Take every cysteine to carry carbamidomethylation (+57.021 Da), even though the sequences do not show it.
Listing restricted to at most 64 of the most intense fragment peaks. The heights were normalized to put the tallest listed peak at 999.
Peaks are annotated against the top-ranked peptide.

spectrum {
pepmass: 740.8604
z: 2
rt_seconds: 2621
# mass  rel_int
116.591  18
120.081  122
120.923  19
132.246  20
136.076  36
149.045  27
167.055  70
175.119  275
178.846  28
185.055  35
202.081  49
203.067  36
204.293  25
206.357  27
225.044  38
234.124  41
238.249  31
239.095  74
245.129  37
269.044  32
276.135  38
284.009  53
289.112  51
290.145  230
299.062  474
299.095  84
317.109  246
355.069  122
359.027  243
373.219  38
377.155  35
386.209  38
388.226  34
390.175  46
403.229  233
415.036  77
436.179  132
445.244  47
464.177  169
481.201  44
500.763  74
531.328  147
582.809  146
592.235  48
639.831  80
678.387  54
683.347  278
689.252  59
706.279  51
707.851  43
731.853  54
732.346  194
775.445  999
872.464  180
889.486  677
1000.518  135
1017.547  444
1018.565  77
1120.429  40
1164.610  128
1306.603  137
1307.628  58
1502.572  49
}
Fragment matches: 175.119 y1; 290.145 y2; 403.229 y3; 531.328 y4; 678.387 y5; 775.445 y6; 388.226 y6 2+; 889.486 y7; 445.244 y7 2+; 1017.547 y8; 1164.610 y9; 582.809 y9 2+; 639.831 y10 2+; 683.347 y11 2+; 203.067 b2; 317.109 b3; 464.177 b4; 592.235 b5; 706.279 b6; 1306.603 b11; 872.464 y7-NH3; 1000.518 y8-NH3; 500.763 y8-NH3 2+; 185.055 b2-H2O; 299.095 b3-H2O; 689.252 b6-NH3; 289.112 a3; 436.179 a4; 731.853 prec-H2O 2+; 732.346 prec-NH3 2+; 202.081 internal SN; 245.129 internal PF; 276.135 internal FQ; 390.175 internal NFQ; 120.081 imm. F
Candidates:
1. DSNFQNPFKIDR, 0.99
Formula: C65H97N19O21; Theoretical neutral mass: 1479.7106 Da; Protein match: Coiled-coil domain-containing protein 134 (CCDC134, Q9H6E4); Position in protein: 175-186; Protein's organism: Homo sapiens; Observed mass: 1479.706 Da

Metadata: The sample was obtained from Homo sapiens. Digest: trypsin. The peptide ions were fragmented by HCD.